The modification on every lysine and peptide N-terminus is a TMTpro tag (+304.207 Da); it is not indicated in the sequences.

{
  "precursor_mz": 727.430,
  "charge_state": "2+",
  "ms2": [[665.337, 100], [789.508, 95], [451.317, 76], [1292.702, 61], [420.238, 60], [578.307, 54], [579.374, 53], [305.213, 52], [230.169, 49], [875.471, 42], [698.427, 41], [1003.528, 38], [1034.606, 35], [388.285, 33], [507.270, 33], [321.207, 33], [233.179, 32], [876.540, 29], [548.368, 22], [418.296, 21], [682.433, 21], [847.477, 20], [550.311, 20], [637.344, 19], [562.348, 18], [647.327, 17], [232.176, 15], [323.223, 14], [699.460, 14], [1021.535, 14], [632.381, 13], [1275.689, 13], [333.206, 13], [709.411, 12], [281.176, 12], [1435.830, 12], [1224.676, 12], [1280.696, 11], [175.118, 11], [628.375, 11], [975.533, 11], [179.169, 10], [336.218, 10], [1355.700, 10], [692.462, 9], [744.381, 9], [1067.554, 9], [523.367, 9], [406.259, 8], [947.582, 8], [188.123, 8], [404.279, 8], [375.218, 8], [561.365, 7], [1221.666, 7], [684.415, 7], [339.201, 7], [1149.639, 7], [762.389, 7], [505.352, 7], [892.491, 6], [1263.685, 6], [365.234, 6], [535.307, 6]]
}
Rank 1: DSASPIQK, near certain, 99%
PTMs: only the fixed ones | Formula: C51[13C]14H110N12[15N]4O20 | Calculated monoisotopic mass: 1452.8433 Da | Share of listed intensity explained: 57% | Bonds covered: 7 of 7 | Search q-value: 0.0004 | Protein: Treacle protein (Tcof1, O08784) | Protein positions: 1300-1307 | Species: Mus musculus | Precursor neutral mass: 1452.845 Da | Residues the ladder does not order: none
Ions assigned:
  451.317 y1
  579.374 y2
  692.462 y3
  789.508 y4
  876.540 y5
  947.582 y6
  1034.606 y7
  420.238 b1
  507.270 b2
  578.307 b3
  665.337 b4
  762.389 b5
  875.471 b6
  1003.528 b7
  561.365 y2-H2O
  562.348 y2-NH3
  647.327 b4-H2O
  744.381 b5-H2O
  550.311 a3
  637.344 a4
  847.477 a6
  975.533 a7
  339.201 int(PIQ)
  305.213 cleaved tag

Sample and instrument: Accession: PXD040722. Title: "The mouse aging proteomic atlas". The sample comes from Mus musculus. Sample details: strain: C57BL/6J; genotype: wild type; mixed in run: ages 6, 15, 24 and 30 months. Enzymatic digestion was performed using trypsin. These spectra were measured on Orbitrap Fusion Lumos.